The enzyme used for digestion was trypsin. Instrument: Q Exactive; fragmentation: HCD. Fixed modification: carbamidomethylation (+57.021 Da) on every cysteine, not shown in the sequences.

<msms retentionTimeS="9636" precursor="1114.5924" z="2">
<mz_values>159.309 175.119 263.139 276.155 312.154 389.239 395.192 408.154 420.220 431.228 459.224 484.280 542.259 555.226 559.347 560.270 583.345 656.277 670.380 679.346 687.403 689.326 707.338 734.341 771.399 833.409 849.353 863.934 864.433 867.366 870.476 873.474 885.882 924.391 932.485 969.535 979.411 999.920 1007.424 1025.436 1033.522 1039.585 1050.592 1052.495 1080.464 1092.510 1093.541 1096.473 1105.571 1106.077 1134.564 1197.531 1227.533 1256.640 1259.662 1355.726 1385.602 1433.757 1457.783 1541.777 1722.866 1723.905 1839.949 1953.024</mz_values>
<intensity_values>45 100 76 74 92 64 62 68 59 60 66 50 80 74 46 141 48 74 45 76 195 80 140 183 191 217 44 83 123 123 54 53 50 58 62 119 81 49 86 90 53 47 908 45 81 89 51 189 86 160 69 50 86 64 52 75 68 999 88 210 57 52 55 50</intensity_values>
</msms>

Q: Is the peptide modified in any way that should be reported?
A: None.

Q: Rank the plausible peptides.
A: RDVLATDVVTGEVADQGLIEK (prob. 99%)

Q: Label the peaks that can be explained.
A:
y2+	276.155
y3+	389.239
y5+	559.347
y6+	687.403
y8+	873.474
y12+	1259.662
y14+	1457.783
b4+	484.280
b7+	771.399
b8+	870.476
b9+	969.535
b12+	1256.640
b13+	1355.726
b15+	1541.777
b17++	863.934
b18+	1839.949
b19+	1953.024
y6-NH3+	670.380
y17-NH3++	864.433
prec-H2O++	1105.571
prec-NH3++	1106.077

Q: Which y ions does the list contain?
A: y2, y3, y5, y6, y8, y12 and y14.

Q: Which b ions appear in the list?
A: b4, b7, b8, b9, b12, b13, b15, b17, b18 and b19.